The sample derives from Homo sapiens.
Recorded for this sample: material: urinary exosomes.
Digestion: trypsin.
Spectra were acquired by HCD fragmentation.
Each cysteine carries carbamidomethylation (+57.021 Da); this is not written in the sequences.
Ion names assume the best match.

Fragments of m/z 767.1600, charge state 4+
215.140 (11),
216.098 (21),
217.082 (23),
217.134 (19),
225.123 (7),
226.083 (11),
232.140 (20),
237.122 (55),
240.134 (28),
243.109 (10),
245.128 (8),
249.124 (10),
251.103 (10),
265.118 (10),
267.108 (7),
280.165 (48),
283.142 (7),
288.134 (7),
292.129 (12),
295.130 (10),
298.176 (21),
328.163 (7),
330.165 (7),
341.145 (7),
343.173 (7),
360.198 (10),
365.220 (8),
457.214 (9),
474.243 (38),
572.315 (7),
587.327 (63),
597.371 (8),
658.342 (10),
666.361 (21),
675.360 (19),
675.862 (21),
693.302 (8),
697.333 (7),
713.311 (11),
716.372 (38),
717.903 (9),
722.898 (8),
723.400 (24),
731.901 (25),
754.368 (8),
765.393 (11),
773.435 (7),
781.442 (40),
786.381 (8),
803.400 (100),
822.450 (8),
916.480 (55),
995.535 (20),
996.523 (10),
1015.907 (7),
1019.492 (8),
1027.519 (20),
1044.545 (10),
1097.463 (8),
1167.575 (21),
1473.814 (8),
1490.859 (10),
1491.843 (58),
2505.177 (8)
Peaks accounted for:
int TI	215.140
int SE	217.082
y2	232.140
int TY-CO	237.122
int NQ	243.109
int TY	265.118
int EH	267.108
int PVT-H2O	280.165
int YQ	292.129
int PVT	298.176
int LSE	330.165
y3-NH3	343.173
y3	360.198
y4-NH3	457.214
y4	474.243
y5	587.327
b6	597.371
b12-H2O^2	666.361
b12^2	675.360
b12^2 M+1	675.862
y6	716.372
b13-H2O^2	722.898
b13-NH3^2	723.400
b13^2	731.901
b14^2	781.442
y7-NH3	786.381
y7	803.400
y8	916.480
y9-NH3	1027.519
y9	1044.545
Top hit: KVANALKEHQETIVPVTYQLSELNQGR
Reliability: strong, 90%
Formula: C134H221N39O43
Precursor error: -6.4 ppm
Intensity explained: 65%
Cleavages seen: 12 of 26
Protein: Arylsulfatase F (ARSF, P54793)
Position in protein: 533-559
Protein's organism: Homo sapiens
Measured neutral mass: 3064.611 Da
Order not fixed by the main ion series: K1-L6, K7-T12, P15-Y18, G26-R27